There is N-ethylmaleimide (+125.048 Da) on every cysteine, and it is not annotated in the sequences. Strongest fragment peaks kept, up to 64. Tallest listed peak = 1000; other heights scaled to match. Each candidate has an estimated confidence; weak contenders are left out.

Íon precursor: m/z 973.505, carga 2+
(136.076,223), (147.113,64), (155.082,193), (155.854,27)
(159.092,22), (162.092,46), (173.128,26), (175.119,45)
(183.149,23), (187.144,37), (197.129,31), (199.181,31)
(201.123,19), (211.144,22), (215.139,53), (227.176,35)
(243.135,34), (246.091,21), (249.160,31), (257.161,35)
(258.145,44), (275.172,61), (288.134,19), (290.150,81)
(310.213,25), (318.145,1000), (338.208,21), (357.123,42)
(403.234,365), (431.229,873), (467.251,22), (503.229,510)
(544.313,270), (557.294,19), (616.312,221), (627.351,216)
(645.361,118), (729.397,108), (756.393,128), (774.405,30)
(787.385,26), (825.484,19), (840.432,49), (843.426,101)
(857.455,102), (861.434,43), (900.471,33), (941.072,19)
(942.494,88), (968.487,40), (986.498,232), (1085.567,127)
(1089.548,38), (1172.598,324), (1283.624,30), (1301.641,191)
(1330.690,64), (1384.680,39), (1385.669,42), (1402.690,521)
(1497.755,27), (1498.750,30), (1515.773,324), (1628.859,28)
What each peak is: 147.113 is y1 +K | 275.172 is y2 +Q | 503.229 is y3 +C | 616.312 is y4 +L | 729.397 is y5 +L | 857.455 is y6 +Q | 986.498 is y7 +E | 1085.567 is y8 +V | 1172.598 is y9 +S | 1301.641 is y10 +E | 1402.690 is y11 +T | 1515.773 is y12 +I | 1628.859 is y13 +I | 155.082 is b2 +(+26.02)-AG | 318.145 is b3 +Y | 431.229 is b4 +I | 544.313 is b5 +I | 645.361 is b6 +T | 774.405 is b7 +E | 861.434 is b8 +S | 1089.548 is b10 +VE | 1330.690 is b12 +QL | 257.161 is y2-18 | 258.145 is y2-17 | 840.432 is y6-17 | 968.487 is y7-18 | 1283.624 is y10-18 | 1384.680 is y11-18 | 1385.669 is y11-17 | 1497.755 is y12-18 | 1498.750 is y12-17 | 627.351 is b6-18 | 756.393 is b7-18 | 843.426 is b8-18 | 942.494 is b9-18 | 290.150 is a3 | 403.234 is a4 | 187.144 is int(IT-28) | 197.129 is int(IT-18) | 199.181 is int(II-28) | 215.139 is int(IT) | 227.176 is int(II) | 357.123 is int(CQ) | 136.076 is immonium Y
Leading candidate: (+26.02)-AGYIITESVEQLLCQK (high)
Mods: an acetaldehyde adduct on the N-terminus
Matched intensity: 93%
Bond coverage: 14 of 15
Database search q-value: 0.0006
Protein match: Methionine--tRNA ligase, cytoplasmic (MetRS, A1ZBE9)
Protein positions: 366-381
Protein's organism: Drosophila melanogaster

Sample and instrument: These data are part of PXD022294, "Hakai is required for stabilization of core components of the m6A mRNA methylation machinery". The sample analysed here came from Drosophila melanogaster. Sample conditions: strain: S2R+; material: cells; genotype: control knockdown (lacZ dsRNA). Enzymatic digestion was performed using trypsin. Spectra were recorded on Q Exactive Plus using HCD fragmentation.